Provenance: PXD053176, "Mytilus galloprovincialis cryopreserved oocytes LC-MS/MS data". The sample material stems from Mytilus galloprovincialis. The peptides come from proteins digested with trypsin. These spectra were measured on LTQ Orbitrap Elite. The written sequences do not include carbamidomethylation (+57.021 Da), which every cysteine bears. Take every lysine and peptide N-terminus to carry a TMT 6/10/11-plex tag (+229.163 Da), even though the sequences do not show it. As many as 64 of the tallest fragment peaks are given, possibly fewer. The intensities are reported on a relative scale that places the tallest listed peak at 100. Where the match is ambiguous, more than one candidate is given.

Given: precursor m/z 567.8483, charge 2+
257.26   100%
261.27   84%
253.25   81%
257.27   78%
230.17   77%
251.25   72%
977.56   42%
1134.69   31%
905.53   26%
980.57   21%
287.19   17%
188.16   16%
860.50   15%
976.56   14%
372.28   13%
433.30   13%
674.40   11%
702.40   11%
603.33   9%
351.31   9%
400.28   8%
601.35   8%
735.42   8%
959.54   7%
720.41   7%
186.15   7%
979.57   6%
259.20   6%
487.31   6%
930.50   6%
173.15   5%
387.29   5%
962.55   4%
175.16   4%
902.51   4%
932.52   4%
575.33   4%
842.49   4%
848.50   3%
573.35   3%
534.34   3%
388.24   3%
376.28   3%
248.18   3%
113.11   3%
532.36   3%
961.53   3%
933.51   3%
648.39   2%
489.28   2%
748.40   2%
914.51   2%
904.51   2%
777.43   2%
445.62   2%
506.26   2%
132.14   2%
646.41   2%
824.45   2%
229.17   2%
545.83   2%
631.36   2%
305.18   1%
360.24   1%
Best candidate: GTTNVGK - 0.90
Modified residues: only the fixed ones | Chemical formula: C43[13C]8H89N11[15N]2O15 | Monoisotopic mass: 1133.6810 Da | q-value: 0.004 | Source protein: DNA polymerase delta subunit 2 (MGAL_10B021294, A0A8B6C0H5) | Protein's organism: Mytilus galloprovincialis | Measured neutral mass: 1133.682 Da | Order not fixed by the main ion series: none
Marked peaks:
whole tag: 230.17
a1: 259.20
b1: 287.19
a2: 360.24
y1: 376.28
b2: 388.24
y2: 433.30
b3: 489.28
y3: 532.36
a4: 575.33
b4: 603.33
y4: 646.41
a5: 674.40
b5: 702.40
y6: 848.50
precursor: 1134.69